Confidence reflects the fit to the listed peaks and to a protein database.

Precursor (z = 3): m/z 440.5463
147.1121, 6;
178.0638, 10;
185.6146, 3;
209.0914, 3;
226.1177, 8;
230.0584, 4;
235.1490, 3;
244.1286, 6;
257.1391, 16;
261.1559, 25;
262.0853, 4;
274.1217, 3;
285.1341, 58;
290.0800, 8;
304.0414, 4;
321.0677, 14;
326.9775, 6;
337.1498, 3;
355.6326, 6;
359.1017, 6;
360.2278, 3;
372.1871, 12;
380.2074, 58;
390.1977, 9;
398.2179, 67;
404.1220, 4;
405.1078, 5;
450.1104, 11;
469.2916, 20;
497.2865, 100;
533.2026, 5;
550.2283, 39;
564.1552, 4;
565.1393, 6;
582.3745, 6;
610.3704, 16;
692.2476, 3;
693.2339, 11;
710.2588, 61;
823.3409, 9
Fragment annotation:
147.1121,y1
261.1559,y2
390.1977,y3
550.2283,y4
710.2588,y5
355.6326,y5^2
823.3409,y6
285.1341,b2
398.2179,b3
497.2865,b4
610.3704,b5
244.1286,y2-NH3
372.1871,y3-H2O
533.2026,y4-NH3
692.2476,y5-H2O
693.2339,y5-NH3
380.2074,b3-H2O
257.1391,a2
469.2916,a4
582.3745,a5
262.0853,C(+57.02)E-CO internal
274.1217,IC(+57.02) internal
290.0800,C(+57.02)E internal
321.0677,C(+57.02)C(+57.02) internal
360.2278,FLV internal
404.1220,C(+57.02)EN internal
450.1104,C(+57.02)C(+57.02)E internal
564.1552,C(+57.02)C(+57.02)EN internal
Top hit: HFLVIC(+57.02)C(+57.02)ENK, near certain, 99%
Modified residues: carbamidomethylation on C6 and carbamidomethylation on C7
Calculated mass: 1318.6162 Da
Intensity explained: 91%
Bond coverage: 8 of 9
Neutral mass: 1318.617 Da

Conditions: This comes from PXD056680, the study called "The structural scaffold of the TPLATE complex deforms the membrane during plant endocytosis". Sample from Arabidopsis thaliana. Proteolysis was carried out with trypsin.